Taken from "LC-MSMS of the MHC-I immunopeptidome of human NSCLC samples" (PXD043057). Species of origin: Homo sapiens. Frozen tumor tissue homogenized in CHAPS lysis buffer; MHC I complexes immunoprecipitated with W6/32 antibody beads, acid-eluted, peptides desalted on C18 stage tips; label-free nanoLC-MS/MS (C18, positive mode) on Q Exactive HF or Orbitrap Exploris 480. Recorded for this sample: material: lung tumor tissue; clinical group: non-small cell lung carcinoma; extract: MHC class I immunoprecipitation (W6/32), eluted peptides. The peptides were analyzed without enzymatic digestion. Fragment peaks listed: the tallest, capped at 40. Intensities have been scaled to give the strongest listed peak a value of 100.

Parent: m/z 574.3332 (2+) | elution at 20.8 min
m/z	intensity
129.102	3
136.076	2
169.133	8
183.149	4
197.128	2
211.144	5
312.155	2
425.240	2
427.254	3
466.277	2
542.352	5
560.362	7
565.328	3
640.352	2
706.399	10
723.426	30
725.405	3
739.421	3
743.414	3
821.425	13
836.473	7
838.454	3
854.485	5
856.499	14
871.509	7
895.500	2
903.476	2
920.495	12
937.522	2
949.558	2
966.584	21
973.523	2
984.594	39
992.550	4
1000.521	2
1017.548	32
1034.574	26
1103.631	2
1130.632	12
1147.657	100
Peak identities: Y immonium at 136.076 | PV-CO internal at 169.133 | a2 at 183.149 | PV internal at 197.128 | b2 at 211.144 | PVD internal at 312.155 | b4 at 425.240 | y3 at 466.277 | TRRK internal at 542.352 | precursor-H2O^2 at 565.328 | y5-NH3 at 706.399 | y5 at 723.426 | PVDTRR internal at 725.405 | y6-NH3 at 821.425 | y6 at 838.454 | y7-NH3 at 920.495 | y7 at 937.522 | b8-NH3 at 949.558 | b8 at 966.584 | y8-NH3 at 1017.548 | y8 at 1034.574 | precursor at 1147.657
Putative peptide: LPVDTRRKY
Certainty: firm
Calculated monoisotopic mass: 1146.6509 Da
Error: +0.8 ppm
Explained intensity: 71%
Bond coverage: 6 of 8
Protein match: 1-phosphatidylinositol 4,5-bisphosphate phosphodiesterase beta-3 (PLCB3, Q01970)
Protein positions: 754-762
Observed mass: 1146.652 Da
Residues whose order the peaks leave open: T5-R6, R7-K8